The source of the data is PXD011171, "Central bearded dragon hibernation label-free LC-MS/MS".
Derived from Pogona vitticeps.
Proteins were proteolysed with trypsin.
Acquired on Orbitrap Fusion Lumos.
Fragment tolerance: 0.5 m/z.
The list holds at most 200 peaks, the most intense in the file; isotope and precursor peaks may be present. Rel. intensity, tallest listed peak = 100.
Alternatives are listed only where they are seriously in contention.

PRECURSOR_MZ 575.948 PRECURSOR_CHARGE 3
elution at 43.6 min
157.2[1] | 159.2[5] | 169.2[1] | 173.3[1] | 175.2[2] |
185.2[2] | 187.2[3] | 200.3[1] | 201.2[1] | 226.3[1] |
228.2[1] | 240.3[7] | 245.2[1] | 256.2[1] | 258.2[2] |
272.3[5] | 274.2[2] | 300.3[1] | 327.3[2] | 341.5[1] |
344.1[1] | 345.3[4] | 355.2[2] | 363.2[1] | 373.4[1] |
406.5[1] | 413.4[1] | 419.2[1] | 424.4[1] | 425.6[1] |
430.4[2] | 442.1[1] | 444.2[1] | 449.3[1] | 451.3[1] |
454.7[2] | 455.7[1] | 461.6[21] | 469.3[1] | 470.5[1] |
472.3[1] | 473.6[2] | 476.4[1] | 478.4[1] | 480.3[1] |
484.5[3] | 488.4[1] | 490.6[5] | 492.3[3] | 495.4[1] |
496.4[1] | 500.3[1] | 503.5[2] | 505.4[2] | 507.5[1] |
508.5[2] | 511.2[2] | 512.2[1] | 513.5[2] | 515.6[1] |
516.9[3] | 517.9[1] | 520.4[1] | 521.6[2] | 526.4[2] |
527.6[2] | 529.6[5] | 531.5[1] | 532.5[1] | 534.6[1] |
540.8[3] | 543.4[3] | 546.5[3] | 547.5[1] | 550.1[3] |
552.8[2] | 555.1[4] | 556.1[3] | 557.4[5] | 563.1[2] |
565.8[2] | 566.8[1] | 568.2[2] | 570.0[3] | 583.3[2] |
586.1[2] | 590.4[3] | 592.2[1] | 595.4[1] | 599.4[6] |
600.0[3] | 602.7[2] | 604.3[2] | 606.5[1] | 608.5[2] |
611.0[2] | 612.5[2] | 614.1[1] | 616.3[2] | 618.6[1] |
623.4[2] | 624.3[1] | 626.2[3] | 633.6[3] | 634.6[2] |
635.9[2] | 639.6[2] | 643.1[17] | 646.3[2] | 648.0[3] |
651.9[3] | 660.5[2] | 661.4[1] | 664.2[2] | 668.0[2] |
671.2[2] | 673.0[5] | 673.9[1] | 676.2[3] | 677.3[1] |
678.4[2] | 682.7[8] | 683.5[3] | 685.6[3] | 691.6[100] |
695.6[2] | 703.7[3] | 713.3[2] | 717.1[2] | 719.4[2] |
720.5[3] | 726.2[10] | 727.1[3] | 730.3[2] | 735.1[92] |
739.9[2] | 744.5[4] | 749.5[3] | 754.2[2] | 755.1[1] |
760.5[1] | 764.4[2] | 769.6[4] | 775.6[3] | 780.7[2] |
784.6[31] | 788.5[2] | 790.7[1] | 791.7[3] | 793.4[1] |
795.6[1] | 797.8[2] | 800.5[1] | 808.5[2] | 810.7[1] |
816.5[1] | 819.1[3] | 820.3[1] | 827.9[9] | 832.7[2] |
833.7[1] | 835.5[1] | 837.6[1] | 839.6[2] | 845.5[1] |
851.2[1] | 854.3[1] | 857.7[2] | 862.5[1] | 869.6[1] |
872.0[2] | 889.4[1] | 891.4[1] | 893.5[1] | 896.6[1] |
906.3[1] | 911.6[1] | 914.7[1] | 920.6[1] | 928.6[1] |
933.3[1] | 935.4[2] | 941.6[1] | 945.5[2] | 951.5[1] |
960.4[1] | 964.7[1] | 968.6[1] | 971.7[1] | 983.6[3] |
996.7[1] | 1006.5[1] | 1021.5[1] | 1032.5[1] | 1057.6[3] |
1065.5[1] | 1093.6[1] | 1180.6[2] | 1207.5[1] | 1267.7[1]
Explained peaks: 643.1 y11 2+, 691.6 y12 2+, 461.6 y12 3+, 735.1 y13 2+, 784.6 y14 2+, 827.9 y15 2+, 258.2 b3, 345.3 b4, 726.2 y13-H2O 2+, 240.3 b3-H2O, 327.3 b4-H2O
Proposed peptide: ASVSPSSGFRSQSWSR
Estimated confidence: 0.99
Mods: none; Calculated mass: 1724.8230 Da; Share of listed intensity explained: 46%; Backbone bonds with an ion: 5 of 15; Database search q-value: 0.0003; From protein: Neurofilament medium polypeptide (NEFM, A0A6J0SBA8); Organism: Pogona vitticeps